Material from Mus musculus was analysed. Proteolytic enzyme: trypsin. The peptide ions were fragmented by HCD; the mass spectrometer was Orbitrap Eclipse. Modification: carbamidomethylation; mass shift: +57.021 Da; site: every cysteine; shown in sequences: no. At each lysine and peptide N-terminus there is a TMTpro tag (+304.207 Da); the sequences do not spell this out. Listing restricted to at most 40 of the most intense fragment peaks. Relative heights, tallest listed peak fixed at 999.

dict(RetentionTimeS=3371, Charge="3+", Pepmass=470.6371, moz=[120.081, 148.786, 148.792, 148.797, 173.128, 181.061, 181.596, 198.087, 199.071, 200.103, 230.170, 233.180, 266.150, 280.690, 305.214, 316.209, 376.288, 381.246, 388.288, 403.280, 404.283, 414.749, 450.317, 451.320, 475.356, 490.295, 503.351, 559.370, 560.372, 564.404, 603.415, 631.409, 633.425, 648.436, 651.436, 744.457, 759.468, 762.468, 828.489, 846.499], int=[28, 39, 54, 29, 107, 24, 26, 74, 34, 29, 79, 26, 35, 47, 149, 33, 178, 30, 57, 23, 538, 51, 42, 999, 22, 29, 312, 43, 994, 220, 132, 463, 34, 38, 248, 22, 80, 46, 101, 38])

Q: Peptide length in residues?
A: Residues: 8.

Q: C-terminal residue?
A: K, that is, lysine.

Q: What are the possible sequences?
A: VVGAQSLK [99%]

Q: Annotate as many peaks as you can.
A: {"451.320": "y1", "564.404": "y2", "651.436": "y3", "404.283": "b1", "503.351": "b2", "560.372": "b3", "631.409": "b4", "759.468": "b5", "846.499": "b6", "633.425": "y3-18", "762.468": "y4-17", "381.246": "y4-18^2", "828.489": "b6-18", "376.288": "a1", "475.356": "a2", "603.415": "a4", "200.103": "int. AQ", "305.214": "intact tag"}

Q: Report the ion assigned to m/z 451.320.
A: m/z 451.320, ion y1, the last residue (K), charge 1+.